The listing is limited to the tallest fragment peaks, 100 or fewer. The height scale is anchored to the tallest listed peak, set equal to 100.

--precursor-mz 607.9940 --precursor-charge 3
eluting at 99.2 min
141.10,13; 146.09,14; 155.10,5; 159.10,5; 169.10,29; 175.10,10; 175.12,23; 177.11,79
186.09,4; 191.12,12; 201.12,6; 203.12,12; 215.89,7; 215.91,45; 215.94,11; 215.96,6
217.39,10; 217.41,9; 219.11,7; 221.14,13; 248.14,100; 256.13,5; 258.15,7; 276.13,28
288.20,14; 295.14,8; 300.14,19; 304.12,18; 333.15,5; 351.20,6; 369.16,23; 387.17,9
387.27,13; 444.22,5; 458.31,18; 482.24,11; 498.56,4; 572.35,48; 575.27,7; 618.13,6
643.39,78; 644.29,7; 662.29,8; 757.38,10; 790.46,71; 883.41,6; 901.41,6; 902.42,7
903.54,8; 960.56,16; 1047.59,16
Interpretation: [Carbamidomethyl]-AFPAMSLSGLFANAVLR, 0.65; anything else, 0.35
Precursor neutral mass: 1820.960 Da
Explained peaks: a2 = 248.14, y6 = 643.39, y7 = 790.46, y5 = 572.35, internal PA = 169.10, b2 = 276.13, y1 = 175.12, internal PAM = 300.14, y4 = 458.31, y9 = 960.56, y10 = 1047.59, y2 = 288.20, internal PA-CO = 141.10, y3 = 387.27, internal FA-CO = 191.12, internal PAMS = 387.17, b6 = 662.29, y8 = 903.54, internal LSG = 258.15, b6-H2O = 644.29, internal FA = 219.11, b9-H2O isotope = 902.42, b9-H2O = 901.41, internal SL = 201.12, b4 = 444.22, internal FAN = 333.15, internal AN = 186.09

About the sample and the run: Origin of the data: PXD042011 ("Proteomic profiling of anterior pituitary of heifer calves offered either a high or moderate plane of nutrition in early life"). The sample material stems from Bos taurus. Sample details: material: anterior pituitary; time: 21 weeks of age. Proteins were digested with trypsin. The spectra come from Q Exactive HF, and fragmentation was by HCD.